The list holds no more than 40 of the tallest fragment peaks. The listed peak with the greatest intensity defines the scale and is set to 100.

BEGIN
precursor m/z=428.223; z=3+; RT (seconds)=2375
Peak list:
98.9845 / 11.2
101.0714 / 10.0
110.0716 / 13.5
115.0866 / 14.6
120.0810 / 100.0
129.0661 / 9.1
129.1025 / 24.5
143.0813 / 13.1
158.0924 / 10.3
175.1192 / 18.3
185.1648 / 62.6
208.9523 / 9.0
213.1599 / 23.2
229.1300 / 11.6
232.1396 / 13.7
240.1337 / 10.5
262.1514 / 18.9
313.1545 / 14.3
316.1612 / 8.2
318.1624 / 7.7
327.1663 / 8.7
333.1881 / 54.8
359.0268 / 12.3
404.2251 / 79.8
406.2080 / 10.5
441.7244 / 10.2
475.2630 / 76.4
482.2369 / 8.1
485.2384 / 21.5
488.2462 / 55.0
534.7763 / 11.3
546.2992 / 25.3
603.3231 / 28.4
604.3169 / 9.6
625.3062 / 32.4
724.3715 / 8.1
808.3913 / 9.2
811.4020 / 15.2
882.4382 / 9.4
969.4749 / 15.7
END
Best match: FKEQFGAAATGR
Chance of being right: 99%
Next best: none found
Molecular formula: C57H87N17O17
Calculated mass: 1281.6466 Da
Intensity explained: 53%
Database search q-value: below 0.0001
Source protein: Superoxide dismutase (BATR1942_10825, A0ABM5LYY9)
Location: 115-126
Organism: Bacillus atrophaeus
Precursor neutral mass: 1281.647 Da
Assigned peaks:
175.1192 y1
232.1396 y2
333.1881 y3
404.2251 y4
475.2630 y5
546.2992 y6
603.3231 y7
808.3913 b7
158.0924 y1-NH3
316.1612 y3-NH3
229.1300 y5-H2O²⁺
115.0866 internal-AA-CO
129.0661 internal-GA
143.0813 internal-AA
101.0714 imm. Q
120.0810 imm. F
Further peaks fit a co-eluting peptide: IVVSASVHPESR (3+), giving b2 213.1599, y2 262.1514, y4 488.2462, y5 625.3062, y6 724.3715, y7 811.4020, y8 882.4382, y9 969.4749

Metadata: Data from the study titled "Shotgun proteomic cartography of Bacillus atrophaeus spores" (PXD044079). The sample derives from Bacillus atrophaeus ATCC 9372. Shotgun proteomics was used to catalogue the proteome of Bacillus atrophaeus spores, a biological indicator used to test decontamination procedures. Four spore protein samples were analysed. The sample: strain: ATCC 9372; material: spores; extract: SDS-PAGE single band, trypsin digest. Proteolysis: trypsin. The experiment used Q Exactive HF as its mass spectrometer.